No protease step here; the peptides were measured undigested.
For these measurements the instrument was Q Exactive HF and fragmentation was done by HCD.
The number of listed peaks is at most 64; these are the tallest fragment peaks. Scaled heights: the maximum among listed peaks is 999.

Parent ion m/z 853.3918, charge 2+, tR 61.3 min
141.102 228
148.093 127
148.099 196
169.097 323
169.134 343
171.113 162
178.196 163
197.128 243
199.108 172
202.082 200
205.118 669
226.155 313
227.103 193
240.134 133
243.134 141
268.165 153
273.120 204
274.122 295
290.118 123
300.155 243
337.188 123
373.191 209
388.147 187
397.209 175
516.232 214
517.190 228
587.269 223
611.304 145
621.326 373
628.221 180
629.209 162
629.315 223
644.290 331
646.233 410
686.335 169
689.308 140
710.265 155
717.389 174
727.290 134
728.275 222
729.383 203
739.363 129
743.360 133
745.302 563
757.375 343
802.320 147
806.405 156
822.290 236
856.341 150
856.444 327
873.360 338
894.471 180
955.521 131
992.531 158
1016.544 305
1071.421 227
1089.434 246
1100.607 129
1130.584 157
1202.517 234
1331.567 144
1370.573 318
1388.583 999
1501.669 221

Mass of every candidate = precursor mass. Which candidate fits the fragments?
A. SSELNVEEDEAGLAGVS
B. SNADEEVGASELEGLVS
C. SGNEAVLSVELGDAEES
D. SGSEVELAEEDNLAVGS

B = SNADEEVGASELEGLVS. Matched b and y ions: 2 for A, 14 for B, 1 for C and 0 for D.

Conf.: 99%
Explained peaks:
171.113 internal-GL
202.082 b2
205.118 y2
243.134 internal-EL
273.120 b3
300.155 internal-LEG
388.147 b4
517.190 b5
628.221 b6-H2O
629.209 b6-NH3
646.233 b6
727.290 b7-H2O
728.275 b7-NH3
745.302 b7
802.320 b8
856.341 b9-NH3
873.360 b9
1071.421 b11-H2O
1089.434 b11
1202.517 b12
1331.567 b13
1370.573 b14-H2O
1388.583 b14
1501.669 b15